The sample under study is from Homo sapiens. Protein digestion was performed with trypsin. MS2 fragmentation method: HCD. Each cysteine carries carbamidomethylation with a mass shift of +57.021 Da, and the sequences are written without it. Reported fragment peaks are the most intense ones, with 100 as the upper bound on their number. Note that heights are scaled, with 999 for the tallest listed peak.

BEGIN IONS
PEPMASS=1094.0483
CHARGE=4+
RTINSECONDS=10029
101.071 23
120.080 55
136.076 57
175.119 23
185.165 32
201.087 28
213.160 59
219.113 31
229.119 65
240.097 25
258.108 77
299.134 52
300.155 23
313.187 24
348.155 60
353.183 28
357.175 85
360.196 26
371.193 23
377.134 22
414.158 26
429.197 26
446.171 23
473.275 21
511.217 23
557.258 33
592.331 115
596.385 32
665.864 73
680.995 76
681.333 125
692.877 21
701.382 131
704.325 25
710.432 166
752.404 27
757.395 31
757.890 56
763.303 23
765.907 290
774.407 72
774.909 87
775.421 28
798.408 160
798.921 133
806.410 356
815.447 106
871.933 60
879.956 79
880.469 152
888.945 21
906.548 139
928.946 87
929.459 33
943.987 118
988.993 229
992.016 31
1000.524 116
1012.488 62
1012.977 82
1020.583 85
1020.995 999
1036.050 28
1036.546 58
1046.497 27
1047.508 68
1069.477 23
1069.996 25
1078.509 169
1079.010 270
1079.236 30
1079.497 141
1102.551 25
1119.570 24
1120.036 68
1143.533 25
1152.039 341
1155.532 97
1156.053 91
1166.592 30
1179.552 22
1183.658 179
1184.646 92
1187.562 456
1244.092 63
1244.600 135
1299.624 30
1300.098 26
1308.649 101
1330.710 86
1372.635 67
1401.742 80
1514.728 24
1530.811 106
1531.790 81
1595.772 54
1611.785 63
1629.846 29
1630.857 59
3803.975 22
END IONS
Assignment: LVLNRNPVNYFAEVEQIAFDPSNMPPGIEASPDKM[+15.9949]LQGR, 99%
Molecular formula: C193H302N52O60S2
Calculated monoisotopic mass: 4372.1620 Da
Intensity explained: 81%
Backbone bonds with an ion: 24 of 38
Species: Homo sapiens
Neutral mass: 4372.164 Da
Order taken from the database: L1-V2, L3-R5, P7-V8, P21-S22, P26-A30, S31-M35, Q37-G38
Ions assigned: immonium Q = 101.071 | immonium F = 120.080 | immonium Y = 136.076 | y1 = 175.119 | a2 = 185.165 | internal AE = 201.087 | b2 = 213.160 | internal FA = 219.113 | internal EV = 229.119 | internal EQ-H2O = 240.097 | internal EQ = 258.108 | internal PSN = 299.134 | internal AEV = 300.155 | internal QIA = 313.187 | internal FAE = 348.155 | internal EQI-H2O = 353.183 | internal VEQ = 357.175 | y3 = 360.196 | internal EQI = 371.193 | internal DPSN = 414.158 | internal AEVE = 429.197 | y4 = 473.275 | internal YFAE = 511.217 | b10++ = 592.331 | b5 = 596.385 | b11++ = 665.864 | y19+++ = 680.995 | y19+++ 13C = 681.333 | b12-NH3++ = 692.877 | b12++ = 701.382 | b6 = 710.432 | b13-NH3++ = 757.395 | y14++ = 757.890 | b13++ = 765.907 | y15-CH4SO++ = 774.407 | y15-CH4SO++ 13C = 774.909 | y15++ = 806.410 | b14++ = 815.447 | y16++ = 871.933 | b15++ = 879.956 | b8 = 906.548 | y17++ = 928.946 | b16++ = 943.987 | y19-CH4SO++ = 988.993 | b17-NH3++ = 992.016 | b17++ = 1000.524 | y19-NH3++ = 1012.488 | b9 = 1020.583 | y19++ = 1020.995 | b18++ = 1036.050 | b18++ 13C = 1036.546 | y9 = 1047.508 | y20-NH3++ = 1069.996 | y20++ = 1078.509 | y20++ 13C = 1079.010 | y21-CH4SO++ = 1120.036 | y21-NH3++ = 1143.533 | y21++ = 1152.039 | b10 = 1183.658 | y22++ = 1187.562 | y23++ = 1244.092 | y23++ 13C = 1244.600 | y24-NH3++ = 1299.624 | b11 = 1330.710 | y25++ = 1372.635 | b12 = 1401.742 | b13 = 1530.811 | y29++ = 1595.772 | y15 = 1611.785 | b14 = 1629.846